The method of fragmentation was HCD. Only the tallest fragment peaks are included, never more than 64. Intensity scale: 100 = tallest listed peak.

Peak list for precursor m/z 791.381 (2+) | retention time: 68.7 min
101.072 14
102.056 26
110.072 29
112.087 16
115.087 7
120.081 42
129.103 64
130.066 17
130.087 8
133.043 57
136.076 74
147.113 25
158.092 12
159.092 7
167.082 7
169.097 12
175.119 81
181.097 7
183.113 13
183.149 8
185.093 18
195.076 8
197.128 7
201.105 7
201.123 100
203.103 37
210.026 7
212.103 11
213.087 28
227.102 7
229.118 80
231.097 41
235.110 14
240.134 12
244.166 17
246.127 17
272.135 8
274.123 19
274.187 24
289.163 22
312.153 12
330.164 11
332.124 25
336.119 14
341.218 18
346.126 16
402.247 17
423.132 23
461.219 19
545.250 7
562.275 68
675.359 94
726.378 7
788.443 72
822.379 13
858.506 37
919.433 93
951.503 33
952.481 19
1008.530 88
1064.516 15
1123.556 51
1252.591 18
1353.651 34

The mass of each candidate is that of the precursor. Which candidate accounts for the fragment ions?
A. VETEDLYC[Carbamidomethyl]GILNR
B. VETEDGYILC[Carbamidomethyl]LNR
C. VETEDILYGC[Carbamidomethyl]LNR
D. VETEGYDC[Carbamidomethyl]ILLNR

B fits best. Counting the matched b and y ions gives 10 for A, 13 for B, 10 for C and 10 for D.

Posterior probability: 99%
Peaks accounted for:
a2: 201.123
y5: 675.359
y8: 1008.530
y1: 175.119
b2: 229.118
Y immonium: 136.076
y6: 788.443
y4: 562.275
C(cam) immonium: 133.043
y9: 1123.556
int. ET: 231.097
int. ET-CO: 203.103
y11: 1353.651
y7: 951.503
int. ET-H2O: 213.087
E immonium: 102.056
y2: 289.163
int. LC[Carbamidomethyl]: 274.123
y10: 1252.591
int. LC[Carbamidomethyl]-CO: 246.127
y3: 402.247
int. TED: 346.126
R-NH3 immonium: 112.087
int. DGY: 336.119
b3-H2O: 312.153
y1-NH3: 158.092
b3: 330.164
y2-NH3: 272.135
y4-NH3: 545.250